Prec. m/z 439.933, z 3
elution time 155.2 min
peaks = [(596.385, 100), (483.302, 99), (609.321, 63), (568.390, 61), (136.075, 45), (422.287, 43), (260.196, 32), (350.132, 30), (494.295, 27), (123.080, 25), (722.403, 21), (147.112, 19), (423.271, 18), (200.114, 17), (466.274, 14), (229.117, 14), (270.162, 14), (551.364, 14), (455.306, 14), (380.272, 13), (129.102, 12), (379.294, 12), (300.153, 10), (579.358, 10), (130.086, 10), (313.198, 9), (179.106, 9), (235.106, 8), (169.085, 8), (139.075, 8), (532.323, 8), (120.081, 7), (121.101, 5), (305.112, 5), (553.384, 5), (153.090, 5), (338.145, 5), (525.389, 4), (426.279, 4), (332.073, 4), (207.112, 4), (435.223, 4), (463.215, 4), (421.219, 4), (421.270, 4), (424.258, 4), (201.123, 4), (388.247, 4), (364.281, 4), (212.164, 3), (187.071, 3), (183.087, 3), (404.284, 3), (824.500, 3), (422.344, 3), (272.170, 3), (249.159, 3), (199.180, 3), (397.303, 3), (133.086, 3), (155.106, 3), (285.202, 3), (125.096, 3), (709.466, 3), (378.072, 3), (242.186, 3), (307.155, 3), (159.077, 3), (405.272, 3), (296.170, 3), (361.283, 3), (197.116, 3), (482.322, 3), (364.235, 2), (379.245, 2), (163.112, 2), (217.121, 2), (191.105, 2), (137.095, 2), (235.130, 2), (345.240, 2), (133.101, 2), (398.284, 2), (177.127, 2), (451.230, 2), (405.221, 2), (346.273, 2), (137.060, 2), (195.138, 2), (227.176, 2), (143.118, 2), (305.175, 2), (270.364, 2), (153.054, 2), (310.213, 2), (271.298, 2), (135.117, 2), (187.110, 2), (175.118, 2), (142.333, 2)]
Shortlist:
  [+43.0058]-RILGLLDAYLK - secure, 99%
Theoretical neutral mass: 1316.7816 Da
Explained intensity: 66%
Species: Homo sapiens
Precursor neutral mass: 1316.777 Da
Identified fragments: 129.102 y1-H2O+, 130.086 y1-NH3+, 136.075 imm(Y), 147.112 y1+, 159.077 internal DA-CO, 187.071 internal DA, 199.180 internal IL-CO, 200.114 b1+, 201.123 internal LD-CO, 207.112 internal AY-CO, 227.176 internal IL, 229.117 internal LD, 235.106 internal AY, 242.186 y2-H2O+, 260.196 y2+, 285.202 a2+, 296.170 b2-NH3+, 300.153 internal LDA, 313.198 b2+, 350.132 internal DAY, 398.284 a3+, 426.279 b3+, 455.306 a4+, 463.215 internal LDAY, 466.274 b4-NH3+, 483.302 b4+, 494.295 y4+, 568.390 a5+, 579.358 b5-NH3+, 596.385 b5+, 609.321 y5+, 709.466 b6+, 722.403 y6+, 824.500 b7+

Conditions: The material is from Homo sapiens. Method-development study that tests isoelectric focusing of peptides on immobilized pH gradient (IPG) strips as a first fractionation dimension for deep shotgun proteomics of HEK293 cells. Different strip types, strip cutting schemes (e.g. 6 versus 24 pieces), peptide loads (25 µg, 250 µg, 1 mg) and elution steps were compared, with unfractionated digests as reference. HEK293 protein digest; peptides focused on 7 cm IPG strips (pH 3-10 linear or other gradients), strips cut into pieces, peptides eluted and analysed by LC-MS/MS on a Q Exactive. Conditions of this sample: run type: fraction series; strain: HEK293; material: cells; dose: 1 mg peptide; fraction: 04. Cleaved with trypsin. The method of fragmentation was HCD.